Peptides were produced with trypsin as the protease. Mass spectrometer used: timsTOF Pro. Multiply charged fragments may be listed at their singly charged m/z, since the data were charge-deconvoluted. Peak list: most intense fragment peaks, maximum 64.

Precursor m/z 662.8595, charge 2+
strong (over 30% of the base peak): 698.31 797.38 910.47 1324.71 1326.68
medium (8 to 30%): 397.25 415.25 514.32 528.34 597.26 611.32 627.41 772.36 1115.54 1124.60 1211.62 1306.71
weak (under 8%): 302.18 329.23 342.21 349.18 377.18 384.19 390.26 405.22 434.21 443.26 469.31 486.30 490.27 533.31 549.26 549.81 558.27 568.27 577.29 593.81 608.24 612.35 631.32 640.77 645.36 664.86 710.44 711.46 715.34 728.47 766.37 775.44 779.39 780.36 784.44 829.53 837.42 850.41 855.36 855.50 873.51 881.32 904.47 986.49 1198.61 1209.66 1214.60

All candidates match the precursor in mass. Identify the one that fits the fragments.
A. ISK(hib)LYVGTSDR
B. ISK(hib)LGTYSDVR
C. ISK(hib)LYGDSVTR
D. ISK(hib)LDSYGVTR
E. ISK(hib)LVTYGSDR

Choice E, ISK(hib)LVTYGSDR. Tally of matched b and y ions: 7 for A, 6 for B, 7 for C, 6 for D and 12 for E.

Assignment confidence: high, 90%
Assignments: 377.18 y3; 434.21 y4; 597.26 y5; 698.31 y6; 797.38 y7; 910.47 y8; 1124.60 y9; 1211.62 y10; 415.25 b3; 528.34 b4; 627.41 b5; 728.47 b6; 780.36 y7-NH3; 397.25 b3-H2O; 710.44 b6-H2O; 873.51 b7-H2O; 1324.71 precursor; 514.32 SK(hib)LV internal